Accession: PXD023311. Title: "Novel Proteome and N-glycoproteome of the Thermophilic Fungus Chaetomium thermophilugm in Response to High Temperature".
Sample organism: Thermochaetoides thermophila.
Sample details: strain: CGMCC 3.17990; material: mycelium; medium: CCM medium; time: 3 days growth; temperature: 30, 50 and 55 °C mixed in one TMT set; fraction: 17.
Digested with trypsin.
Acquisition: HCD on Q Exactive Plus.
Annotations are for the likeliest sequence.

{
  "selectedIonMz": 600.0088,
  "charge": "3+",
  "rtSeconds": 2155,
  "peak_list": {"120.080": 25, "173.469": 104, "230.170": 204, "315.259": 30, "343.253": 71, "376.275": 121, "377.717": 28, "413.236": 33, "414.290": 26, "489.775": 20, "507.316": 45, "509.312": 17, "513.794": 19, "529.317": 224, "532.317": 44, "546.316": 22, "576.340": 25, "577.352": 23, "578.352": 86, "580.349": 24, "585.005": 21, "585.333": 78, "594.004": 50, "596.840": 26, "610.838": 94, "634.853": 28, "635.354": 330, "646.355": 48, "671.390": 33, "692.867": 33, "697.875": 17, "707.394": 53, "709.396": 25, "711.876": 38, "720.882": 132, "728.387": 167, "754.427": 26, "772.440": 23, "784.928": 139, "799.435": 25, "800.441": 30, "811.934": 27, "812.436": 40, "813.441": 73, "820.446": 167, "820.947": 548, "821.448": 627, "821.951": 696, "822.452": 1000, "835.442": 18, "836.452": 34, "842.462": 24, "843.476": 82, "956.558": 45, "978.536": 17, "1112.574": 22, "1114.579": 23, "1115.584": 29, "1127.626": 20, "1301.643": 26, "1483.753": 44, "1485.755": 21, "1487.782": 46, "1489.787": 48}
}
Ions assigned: 230.170 [cleaved tag]; 315.259 [a1]; 343.253 [b1]; 376.275 [y1]; 414.290 [b2]; 507.316 [y2]; 513.794 [y7++]; 529.317 [b3]; 578.352 [y3]; 594.004 [prec-H2O+++]; 635.354 [y10++]; 671.390 [b5]; 692.867 [y11++]; 728.387 [y12++]; 754.427 [b6-H2O]; 772.440 [b6]; 842.462 [y5]; 843.476 [b7]; 956.558 [b8]; 1127.626 [y8]
Proposed peptide: (+229.16)-LADAATALIEAMK(+229.16) and a sodium ion in place of a proton (+21.982 Da), position not fixed by the fragments - 90%
From protein: NAD(+) diphosphatase (CTHT_0023570, G0S500)
Residues: 155-167
Taxon: Chaetomium thermophilum
Measured neutral mass: 1797.005 Da